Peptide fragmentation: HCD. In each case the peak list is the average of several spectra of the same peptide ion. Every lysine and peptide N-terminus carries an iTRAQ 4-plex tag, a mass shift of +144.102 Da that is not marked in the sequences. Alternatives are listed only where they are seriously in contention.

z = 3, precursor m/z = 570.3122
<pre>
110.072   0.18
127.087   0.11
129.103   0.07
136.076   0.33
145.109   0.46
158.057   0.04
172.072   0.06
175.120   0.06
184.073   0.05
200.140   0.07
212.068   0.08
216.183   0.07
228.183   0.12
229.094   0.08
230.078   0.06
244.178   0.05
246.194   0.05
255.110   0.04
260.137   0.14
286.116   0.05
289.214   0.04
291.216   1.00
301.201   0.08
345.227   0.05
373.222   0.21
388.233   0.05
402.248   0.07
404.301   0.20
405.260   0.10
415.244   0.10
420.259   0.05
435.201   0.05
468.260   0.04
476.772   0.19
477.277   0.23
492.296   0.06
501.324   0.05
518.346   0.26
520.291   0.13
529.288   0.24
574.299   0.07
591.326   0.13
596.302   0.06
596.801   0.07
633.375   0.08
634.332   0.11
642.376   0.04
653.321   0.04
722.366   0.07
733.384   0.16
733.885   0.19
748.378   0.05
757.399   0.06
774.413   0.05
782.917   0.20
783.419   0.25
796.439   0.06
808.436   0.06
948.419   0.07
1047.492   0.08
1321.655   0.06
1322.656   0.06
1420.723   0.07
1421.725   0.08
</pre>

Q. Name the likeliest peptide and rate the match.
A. VGNNIDRYDNLK
Match probability: 99%
Alternatives: none

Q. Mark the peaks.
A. [(291.216, "y1"), (404.301, "y2"), (518.346, "y3"), (633.375, "y4"), (796.439, "y5"), (476.772, "y6++"), (733.384, "y11++"), (244.178, "b1"), (301.201, "b2"), (415.244, "b3"), (529.288, "b4"), (642.376, "b5"), (757.399, "b6"), (596.302, "b9++"), (653.321, "b10++"), (468.260, "y6-NH3++"), (216.183, "a1"), (172.072, "internal GN"), (229.094, "internal NN"), (230.078, "internal DN"), (286.116, "internal GNN"), (435.201, "internal DRY"), (136.076, "immonium Y"), (145.109, "tag ion"), (477.277, "y6++ isotope"), (596.801, "b9++ isotope"), (733.885, "y11++ isotope")]

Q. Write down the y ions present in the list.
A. y1, y2, y3, y4, y5, y6 and y11.

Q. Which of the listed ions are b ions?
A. b1, b2, b3, b4, b5, b6, b9 and b10.